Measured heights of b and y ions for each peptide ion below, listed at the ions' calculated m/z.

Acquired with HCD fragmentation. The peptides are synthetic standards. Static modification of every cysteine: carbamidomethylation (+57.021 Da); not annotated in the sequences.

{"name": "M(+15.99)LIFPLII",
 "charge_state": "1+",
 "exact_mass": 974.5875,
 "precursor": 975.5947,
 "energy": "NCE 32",
 "mz": [245.186,261.127,358.270,374.211,455.323,521.279,602.391,618.332,731.416],
 "h": [17,55,2,100,26,8,11,4,5],
 "ion": ["y2+","b2+","y3+","b3+","y4+","b4+","y5+","b5+","b6+"]}

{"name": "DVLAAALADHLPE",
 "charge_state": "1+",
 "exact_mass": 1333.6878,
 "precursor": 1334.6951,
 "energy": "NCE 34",
 "mz": [215.103,245.113,328.187,358.197,399.224,470.261,495.256,541.298,610.283,654.382,681.320,725.419,794.404,840.446,865.441,936.479,977.505,1007.516,1090.589,1187.642,1219.668],
 "h": [4,8,11,3,23,37,11,72,7,43,4,27,3,18,3,2,100,2,70,2,2],
 "ion": ["b2+","y2+","b3+","y3+","b4+","b5+","y4+","b6+","y5+","b7+","y6+","b8+","y7+","b9+","y8+","y9+","b10+","y10+","b11+","b12+","y12+"]}

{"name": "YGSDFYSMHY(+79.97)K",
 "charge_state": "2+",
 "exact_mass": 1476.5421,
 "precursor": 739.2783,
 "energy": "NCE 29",
 "mz": [147.113,221.092,308.124,390.142,423.151,527.201,528.206,570.219,585.720,629.236,657.747,658.242,745.274,908.337,1055.406,1088.414,1170.433,1257.465,1314.486],
 "h": [19,38,9,49,30,42,27,10,10,50,92,47,100,94,71,8,27,19,30],
 "ion": ["y1+","b2+","b3+","y2+","b4+","y3+","y7++","b5+","y8++","y9++","y10++","y4+","y5+","y6+","y7+","b9+","y8+","y9+","y10+"]}

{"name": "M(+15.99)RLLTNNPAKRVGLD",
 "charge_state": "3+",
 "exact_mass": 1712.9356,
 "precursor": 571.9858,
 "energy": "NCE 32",
 "mz": [134.045,247.129,265.660,304.144,316.183,344.211,373.205,403.219,417.228,428.256,430.226,485.277,530.312,542.299,559.320,592.823,631.360,649.365,656.369,687.415,705.904,734.414,745.403,758.452,855.505,859.445,969.548],
 "h": [22,10,3,3,6,2,8,4,8,100,25,12,29,10,29,4,23,6,7,47,10,6,52,34,76,50,5],
 "ion": ["y1+","y2+","b4++","b2+","b5++","y6++","b6++","y4+","b3+","y8++","b7++","y9++","b4+","y10++","y5+","y11++","b5+","y12++","b11++","y6+","b12++","b13++","b6+","y7+","y8+","b7+","y9+"]}

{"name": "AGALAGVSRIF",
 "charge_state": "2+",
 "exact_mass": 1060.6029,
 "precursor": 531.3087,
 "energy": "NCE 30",
 "mz": [166.086,200.103,279.170,313.187,375.219,384.224,392.227,431.761,435.271,441.246,522.303,540.314,621.372,678.393,749.430,783.447,862.515,896.531],
 "h": [3,35,2,23,2,9,2,1,4,2,28,1,10,82,100,3,5,1],
 "ion": ["y1+","b3+","y2+","b4+","y7++","b5+","b9++","y8++","y3+","b6+","y4+","b7+","y5+","y6+","y7+","b9+","y8+","b10+"]}

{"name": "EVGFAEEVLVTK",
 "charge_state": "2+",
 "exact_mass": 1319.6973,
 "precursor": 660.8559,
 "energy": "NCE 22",
 "mz": [147.113,229.118,248.160,286.140,347.229,433.208,444.755,460.313,504.245,518.290,546.800,559.381,596.335,633.288,688.424,762.330,817.467,861.399,888.504,974.483,1035.572,1092.594,1174.599],
 "h": [7,30,34,7,17,11,2,16,7,6,11,10,5,4,27,2,54,3,100,4,9,64,1],
 "ion": ["y1+","b2+","y2+","b3+","y3+","b4+","y8++","y4+","b5+","y9++","y10++","y5+","y11++","b6+","y6+","b7+","y7+","b8+","y8+","b9+","y9+","y10+","b11+"]}

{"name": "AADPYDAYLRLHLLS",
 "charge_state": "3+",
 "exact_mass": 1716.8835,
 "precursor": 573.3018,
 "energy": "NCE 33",
 "mz": [106.050,110.071,143.081,219.134,258.108,332.218,469.277,507.808,543.327,582.361,600.840,682.372,693.844,730.898,738.462,788.412,823.930,851.546,1014.609,1085.647,1200.674,1363.737],
 "h": [3,18,100,14,49,2,7,1,7,2,11,16,1,46,7,13,2,9,10,10,17,7],
 "ion": ["y1+","imm H","b2+","y2+","b3+","y3+","y4+","y8++","y9++","y5+","y10++","y11++","b12++","y12++","y6+","y13++","y14++","y7+","y8+","y9+","y10+","y11+"]}

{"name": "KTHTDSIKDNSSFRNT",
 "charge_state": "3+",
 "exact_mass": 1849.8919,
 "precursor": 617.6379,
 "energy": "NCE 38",
 "mz": [120.066,230.150,335.661,367.209,390.210,468.257,513.764,534.757,537.278,570.786,583.283,591.299,624.310,634.815,670.315,692.329,711.342,742.852,783.400,811.382,825.385,861.906,940.412,1068.507,1181.591,1268.623,1383.650],
 "h": [9,11,5,9,14,5,5,30,32,2,11,5,61,9,18,14,68,20,16,14,86,9,100,32,5,7,2],
 "ion": ["y1+","b2+","b6++","b3+","y3+","b4+","b9++","y9++","y4+","b10++","b5+","y10++","y5+","y11++","b6+","y12++","y6+","y13++","b7+","y14++","y7+","y15++","y8+","y9+","y10+","y11+","y12+"]}